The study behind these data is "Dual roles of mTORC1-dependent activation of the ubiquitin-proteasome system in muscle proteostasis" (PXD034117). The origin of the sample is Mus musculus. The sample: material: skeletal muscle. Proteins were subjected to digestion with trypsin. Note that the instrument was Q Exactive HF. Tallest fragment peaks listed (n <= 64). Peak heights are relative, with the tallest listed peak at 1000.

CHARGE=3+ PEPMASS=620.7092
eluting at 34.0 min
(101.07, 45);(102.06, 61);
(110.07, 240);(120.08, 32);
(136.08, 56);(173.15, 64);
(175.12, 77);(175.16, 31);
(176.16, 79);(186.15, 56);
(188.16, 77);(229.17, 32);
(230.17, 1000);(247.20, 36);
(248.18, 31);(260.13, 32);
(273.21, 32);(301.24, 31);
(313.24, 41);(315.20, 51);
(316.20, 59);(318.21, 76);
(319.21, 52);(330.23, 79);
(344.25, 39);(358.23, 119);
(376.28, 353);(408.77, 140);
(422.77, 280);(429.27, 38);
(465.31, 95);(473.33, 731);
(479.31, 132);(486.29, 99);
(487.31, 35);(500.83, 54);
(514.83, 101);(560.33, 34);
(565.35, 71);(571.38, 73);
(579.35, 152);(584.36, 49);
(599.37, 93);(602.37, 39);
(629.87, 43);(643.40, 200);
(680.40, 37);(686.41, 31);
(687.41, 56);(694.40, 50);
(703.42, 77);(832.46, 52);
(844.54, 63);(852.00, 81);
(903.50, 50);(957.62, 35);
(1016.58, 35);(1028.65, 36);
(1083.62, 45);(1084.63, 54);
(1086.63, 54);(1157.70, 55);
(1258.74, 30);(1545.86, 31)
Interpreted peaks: 376.28 [y1]; 473.33 [y2]; 602.37 [y3]; 703.42 [y4]; 832.46 [y5]; 903.50 [y6]; 1016.58 [y7]; 358.23 [b1]; 844.54 [b3]; 422.77 [b3++]; 957.62 [b4]; 479.31 [b4++]; 1028.65 [b5]; 514.83 [b5++]; 1157.70 [b6]; 579.35 [b6++]; 1258.74 [b7]; 629.87 [b7++]; 694.40 [b8++]; 584.36 [y3-H2O]; 330.23 [a1]; 487.31 [internal-K[+229.1629]E]; 101.07 [immonium Q]; 102.06 [immonium E]; 230.17 [cleaved tag]
Matches:
1. [+229.1629]-QK[+229.1629]ELAETEPK[+229.1629] - very strong, 99%
Share of listed intensity explained: 60%; Bonds covered: 8 of 9; Protein: Structural maintenance of chromosomes protein 3 (Smc3, Q9CW03); Location: 341-350; Measured neutral mass: 1859.106 Da; Residues whose order the peaks leave open: K2-E3